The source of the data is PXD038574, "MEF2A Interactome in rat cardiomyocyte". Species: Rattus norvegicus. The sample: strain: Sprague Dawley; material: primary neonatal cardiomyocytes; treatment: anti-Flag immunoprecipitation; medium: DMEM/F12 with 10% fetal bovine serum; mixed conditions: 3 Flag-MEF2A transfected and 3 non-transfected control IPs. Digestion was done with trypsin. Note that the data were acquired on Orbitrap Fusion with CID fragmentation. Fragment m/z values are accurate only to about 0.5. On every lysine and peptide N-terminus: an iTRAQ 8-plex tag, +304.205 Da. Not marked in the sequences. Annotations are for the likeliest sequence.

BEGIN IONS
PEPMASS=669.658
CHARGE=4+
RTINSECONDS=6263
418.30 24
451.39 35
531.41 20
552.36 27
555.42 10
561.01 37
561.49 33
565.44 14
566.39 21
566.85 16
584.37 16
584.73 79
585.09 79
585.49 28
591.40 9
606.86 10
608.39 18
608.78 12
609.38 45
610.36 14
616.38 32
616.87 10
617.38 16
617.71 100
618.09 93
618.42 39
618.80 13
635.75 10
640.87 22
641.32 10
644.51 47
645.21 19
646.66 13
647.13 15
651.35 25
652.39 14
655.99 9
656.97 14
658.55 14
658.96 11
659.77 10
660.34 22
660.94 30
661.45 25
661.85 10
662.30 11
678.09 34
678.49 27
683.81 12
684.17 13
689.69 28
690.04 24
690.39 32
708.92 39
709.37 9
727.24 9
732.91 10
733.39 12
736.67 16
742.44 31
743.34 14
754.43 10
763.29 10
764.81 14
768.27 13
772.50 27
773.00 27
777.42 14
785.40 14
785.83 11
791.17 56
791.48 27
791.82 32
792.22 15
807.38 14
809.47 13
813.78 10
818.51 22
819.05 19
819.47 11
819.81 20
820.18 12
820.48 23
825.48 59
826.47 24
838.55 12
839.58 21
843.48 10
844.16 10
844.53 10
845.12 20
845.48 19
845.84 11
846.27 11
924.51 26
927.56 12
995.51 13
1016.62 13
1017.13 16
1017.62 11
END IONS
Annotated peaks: 451.39: y(1) +K, 552.36: y(2) +T, 609.38: y(3) +G, 825.48: y(5) +SE, 924.51: y(6) +V, 995.51: y(7) +A, 566.85: y(8)(2+) +H, 818.51: y(10)(2+) +AK, 1016.62: y(14)(2+), 678.09: y(14)(3+), 418.30: b(1) +L, 531.41: b(2) +L, 644.51: b(3) +L, 927.56: b(6) +PGE, 772.50: b(9)(2+) +LAK, 584.73: b(11)(3+) +HA, 618.09: b(12)(3+) +V, 708.92: b(15)(3+) +SEG, 591.40: y(3)-H2O, 616.38: a(3), 610.36: y(3) iso1, 826.47: y(5) iso1
Best candidate: LLLPGELAKHAVSEGTK, 99%
Modifications: only the fixed ones
Chemical formula: C100[13C]21H207N30[15N]3O33
Intensity explained: 32%
Cleavages seen: 12 of 16
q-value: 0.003
Residues the ladder does not order: P4-E6, A8-K9, S13-E14